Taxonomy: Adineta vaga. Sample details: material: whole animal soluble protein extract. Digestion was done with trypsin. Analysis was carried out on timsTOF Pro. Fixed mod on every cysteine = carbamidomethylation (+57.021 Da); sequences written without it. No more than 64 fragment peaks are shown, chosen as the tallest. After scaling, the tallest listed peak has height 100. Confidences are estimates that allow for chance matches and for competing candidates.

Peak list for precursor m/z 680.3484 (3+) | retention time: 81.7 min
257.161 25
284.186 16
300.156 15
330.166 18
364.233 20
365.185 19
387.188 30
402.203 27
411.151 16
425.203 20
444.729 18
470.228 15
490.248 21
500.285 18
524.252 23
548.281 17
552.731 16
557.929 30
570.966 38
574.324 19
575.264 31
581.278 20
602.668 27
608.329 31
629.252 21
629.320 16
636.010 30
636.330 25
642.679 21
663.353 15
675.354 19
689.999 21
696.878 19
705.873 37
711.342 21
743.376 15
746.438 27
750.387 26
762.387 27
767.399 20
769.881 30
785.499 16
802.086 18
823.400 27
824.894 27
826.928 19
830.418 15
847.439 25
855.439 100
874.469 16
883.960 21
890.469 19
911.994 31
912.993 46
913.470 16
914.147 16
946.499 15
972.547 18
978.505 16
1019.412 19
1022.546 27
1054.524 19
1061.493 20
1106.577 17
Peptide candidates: {"DTLGEIHLVSSHFLEWR": "90%"}
Modifications: none | Formula: C93H139N25O27 | Share of listed intensity explained: 26% | Bonds covered: 6 of 16 | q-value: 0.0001 | Observed mass: 2038.023 Da | Residues the ladder does not order: D1-T2, E5-I6, H7-H12, F13-L14, E15-R17
Ions assigned: 490.248 y3; 750.387 y5; 705.873 y11^2; 826.928 y13^2; 855.439 y14^2; 911.994 y15^2; 608.329 y15^3; 330.166 b3; 387.188 b4; 629.320 b6; 636.330 b12-H2O^2; 300.156 int LGE; 364.233 int IHL